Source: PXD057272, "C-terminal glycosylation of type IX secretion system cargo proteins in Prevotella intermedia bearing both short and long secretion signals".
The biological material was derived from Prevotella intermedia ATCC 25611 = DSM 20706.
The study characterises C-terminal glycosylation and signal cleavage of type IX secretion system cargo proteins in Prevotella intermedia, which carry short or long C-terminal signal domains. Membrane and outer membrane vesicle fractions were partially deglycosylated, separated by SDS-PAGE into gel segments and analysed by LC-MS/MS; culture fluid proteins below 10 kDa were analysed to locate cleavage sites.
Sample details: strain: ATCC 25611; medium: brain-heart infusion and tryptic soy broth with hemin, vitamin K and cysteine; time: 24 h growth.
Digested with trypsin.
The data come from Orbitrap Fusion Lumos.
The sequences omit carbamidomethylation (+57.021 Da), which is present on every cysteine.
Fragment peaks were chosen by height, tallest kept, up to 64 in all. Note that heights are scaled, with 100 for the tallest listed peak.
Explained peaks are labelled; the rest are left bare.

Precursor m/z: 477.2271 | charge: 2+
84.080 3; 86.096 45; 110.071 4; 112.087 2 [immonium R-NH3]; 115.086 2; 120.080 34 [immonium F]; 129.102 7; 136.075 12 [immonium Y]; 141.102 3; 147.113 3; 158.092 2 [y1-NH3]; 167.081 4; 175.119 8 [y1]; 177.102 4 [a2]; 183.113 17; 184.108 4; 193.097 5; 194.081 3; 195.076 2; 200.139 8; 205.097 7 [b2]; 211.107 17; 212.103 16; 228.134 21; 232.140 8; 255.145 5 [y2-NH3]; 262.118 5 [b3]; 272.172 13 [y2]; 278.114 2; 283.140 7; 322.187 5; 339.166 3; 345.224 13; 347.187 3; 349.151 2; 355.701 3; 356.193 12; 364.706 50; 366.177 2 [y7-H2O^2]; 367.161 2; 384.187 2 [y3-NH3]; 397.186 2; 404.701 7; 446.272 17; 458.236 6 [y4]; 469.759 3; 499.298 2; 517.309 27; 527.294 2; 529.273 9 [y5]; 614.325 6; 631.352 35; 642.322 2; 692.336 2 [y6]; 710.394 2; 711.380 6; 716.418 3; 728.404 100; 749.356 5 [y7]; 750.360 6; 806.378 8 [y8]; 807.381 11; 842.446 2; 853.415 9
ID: FGGYAGEPR (98%)
Chemical formula: C43H60N12O13
Theoretical neutral mass: 952.4403 Da
Precursor error: -0.7 ppm
Matched intensity: 20%
Bonds covered: 7 of 8
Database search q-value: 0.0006
Precursor neutral mass: 952.440 Da
Peptide ends: one end was not made by the enzyme